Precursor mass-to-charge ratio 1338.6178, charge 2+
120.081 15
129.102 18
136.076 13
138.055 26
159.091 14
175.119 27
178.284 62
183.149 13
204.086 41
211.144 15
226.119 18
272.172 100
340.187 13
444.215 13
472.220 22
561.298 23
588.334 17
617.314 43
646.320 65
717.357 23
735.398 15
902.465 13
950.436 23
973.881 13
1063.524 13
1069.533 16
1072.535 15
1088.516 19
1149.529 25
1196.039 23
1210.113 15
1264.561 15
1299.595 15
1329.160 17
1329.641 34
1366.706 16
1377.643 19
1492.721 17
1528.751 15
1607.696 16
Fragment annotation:
- 120.081: imm F
- 159.091: imm W
- 175.119: y1
- 472.220: b4
- 561.298: y5
- 1069.533: b9
- 1149.529: y11
- 1196.039: y21²⁺
- 1264.561: y12
- 1299.595: b11
- 1377.643: y13
- 1607.696: y15
Interpretation: AVDWIFSHIDDLDAEAAMDISEGR
Confidence in the match: good, 90%
Other contenders: none
PTMs: none
Molecular formula: C116H174N30O41S
Precursor error: +1.4 ppm
Intensity explained: 25%
Bonds covered: 8 of 23
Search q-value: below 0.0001
From protein: Ubiquitin carboxyl-terminal hydrolase 5 (Usp5, P56399)
Position in protein: 755-778
Organism: Mus musculus
Measured neutral mass: 2675.221 Da
Order not fixed by the main ion series: A1-D3, I5-I9, A14-D19, I20-G23

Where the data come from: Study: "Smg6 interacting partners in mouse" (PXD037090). Sample species: Mus musculus. Experimental condition: material: chromatoid body from testis; genotype: Smg6 germ-cell conditional knockout (Ngn3-Cre); extract: DDX4 immunoprecipitation (chromatoid body isolation). enzyme=trypsin. Spectra were recorded on LTQ Orbitrap Elite using HCD fragmentation.